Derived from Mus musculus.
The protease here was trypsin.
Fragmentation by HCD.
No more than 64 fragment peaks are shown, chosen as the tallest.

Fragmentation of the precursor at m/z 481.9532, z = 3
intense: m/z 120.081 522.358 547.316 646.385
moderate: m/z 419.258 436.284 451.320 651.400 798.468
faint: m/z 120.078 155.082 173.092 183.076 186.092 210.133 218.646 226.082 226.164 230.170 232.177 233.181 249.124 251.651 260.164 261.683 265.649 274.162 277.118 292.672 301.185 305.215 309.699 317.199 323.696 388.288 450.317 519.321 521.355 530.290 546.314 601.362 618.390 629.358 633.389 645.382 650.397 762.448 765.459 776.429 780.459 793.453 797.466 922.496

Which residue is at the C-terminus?
Lysine (K)

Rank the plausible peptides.
[+304.2071]-NQVFEAK[+304.2071], 99%

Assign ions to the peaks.
120.081  Imm-F
226.164  y1++
249.124  int. FE-CO
261.683  y2++
277.118  int. FE
305.215  intact tag
317.199  y3-H2O++
419.258  b1+
451.320  y1+
519.321  a2+
522.358  y2+
530.290  b2-NH3+
547.316  b2+
618.390  a3+
629.358  b3-NH3+
633.389  y3-H2O+
646.385  b3+
651.400  y3+
765.459  a4+
776.429  b4-NH3+
780.459  y4-H2O+
793.453  b4+
798.468  y4+
922.496  b5+

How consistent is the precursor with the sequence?
The error is -0.1 ppm relative to the theoretical m/z of 481.9532.

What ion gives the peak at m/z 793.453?
That peak, m/z 793.453, is b4+: the first 4 residues (NQVF), charge 1+.